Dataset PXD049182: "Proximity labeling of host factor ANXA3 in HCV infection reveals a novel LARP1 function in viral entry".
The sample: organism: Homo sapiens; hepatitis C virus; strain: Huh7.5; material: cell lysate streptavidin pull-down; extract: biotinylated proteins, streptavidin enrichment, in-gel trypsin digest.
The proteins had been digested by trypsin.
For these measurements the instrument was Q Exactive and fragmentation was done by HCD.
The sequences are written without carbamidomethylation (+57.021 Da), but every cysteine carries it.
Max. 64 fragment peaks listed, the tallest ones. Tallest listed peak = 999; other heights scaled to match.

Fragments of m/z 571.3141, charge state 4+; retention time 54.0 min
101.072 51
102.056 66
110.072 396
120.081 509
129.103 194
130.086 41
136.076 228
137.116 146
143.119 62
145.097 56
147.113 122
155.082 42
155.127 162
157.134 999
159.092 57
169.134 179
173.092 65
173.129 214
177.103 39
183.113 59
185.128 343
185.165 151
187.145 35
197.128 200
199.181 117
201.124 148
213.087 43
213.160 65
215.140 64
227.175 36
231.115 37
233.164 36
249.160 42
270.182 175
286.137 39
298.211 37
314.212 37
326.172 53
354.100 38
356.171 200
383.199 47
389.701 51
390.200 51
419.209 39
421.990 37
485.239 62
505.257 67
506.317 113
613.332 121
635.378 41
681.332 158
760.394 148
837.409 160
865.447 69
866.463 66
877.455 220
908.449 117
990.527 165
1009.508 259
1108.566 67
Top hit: ALAFHPVEPVLVTASEDHTLK(+8.01) - 90%
Mods: a heavy SILAC label on K21
Molecular formula: C98[13C]6H164N24[15N]2O31
Cleavages seen: 8 of 20
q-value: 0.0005
Stretches of unproven order: A1-L2, A3-E8, P9-L11, S15-D17, H18-L20
Fragment ions:
157.134  a2
120.081  imm F
110.072  imm H
185.128  b2
1009.508  y9
173.129  internal VT-CO
197.128  internal PV
356.171  internal AFH
169.134  internal PV-CO
155.127  y1
837.409  y7
185.165  internal VL-CO
201.124  internal VT
137.116  y1-H2O
908.449  y8
506.317  y4
865.447  b8
505.257  y9++
1108.566  y10
102.056  imm E
213.160  internal VL
173.092  internal TA
215.140  internal TL
183.113  internal VT-H2O
145.097  internal TA-CO
326.172  internal PVE
155.082  internal TA-H2O
635.378  internal PVEPVL
419.209  y7++
187.145  internal TL-CO